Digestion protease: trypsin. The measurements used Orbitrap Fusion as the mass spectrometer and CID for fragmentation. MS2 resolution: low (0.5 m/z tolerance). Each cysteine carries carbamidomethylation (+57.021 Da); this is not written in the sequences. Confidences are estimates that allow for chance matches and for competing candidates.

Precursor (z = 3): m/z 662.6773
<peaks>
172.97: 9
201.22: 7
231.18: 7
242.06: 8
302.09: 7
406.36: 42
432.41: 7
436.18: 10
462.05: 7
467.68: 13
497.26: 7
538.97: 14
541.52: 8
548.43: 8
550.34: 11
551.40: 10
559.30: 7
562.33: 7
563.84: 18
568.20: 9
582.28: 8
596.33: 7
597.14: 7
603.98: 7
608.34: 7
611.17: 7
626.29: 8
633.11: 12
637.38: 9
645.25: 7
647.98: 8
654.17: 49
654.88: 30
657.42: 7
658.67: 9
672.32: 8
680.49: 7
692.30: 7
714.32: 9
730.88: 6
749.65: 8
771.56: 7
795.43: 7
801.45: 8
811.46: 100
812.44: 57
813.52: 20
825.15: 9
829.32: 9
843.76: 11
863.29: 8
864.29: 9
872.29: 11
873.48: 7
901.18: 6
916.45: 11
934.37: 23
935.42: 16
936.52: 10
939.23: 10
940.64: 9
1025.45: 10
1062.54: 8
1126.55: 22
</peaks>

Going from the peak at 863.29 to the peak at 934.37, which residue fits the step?
Observed 71.08, residue mass 71.04, matched to alanine (A).

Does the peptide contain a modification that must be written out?
No, none.

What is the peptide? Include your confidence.
TEAFTSPEALQPGGTALAPK
How sure: very high

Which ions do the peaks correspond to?
657.42 y7, 714.32 y8, 811.46 y9, 406.36 y9++, 562.33 y12++, 231.18 b2, 302.09 b3, 550.34 b5, 863.29 b8, 934.37 b9, 872.29 b18++, 582.28 y6-H2O, 916.45 b9-H2O, 812.44 y9 M+1, 935.42 b9 M+1

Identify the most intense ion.
At m/z 811.46: y9, corresponding to the last 9 residues (PGGTALAPK), charge 1+.

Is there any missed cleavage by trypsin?
Missed sites: 0.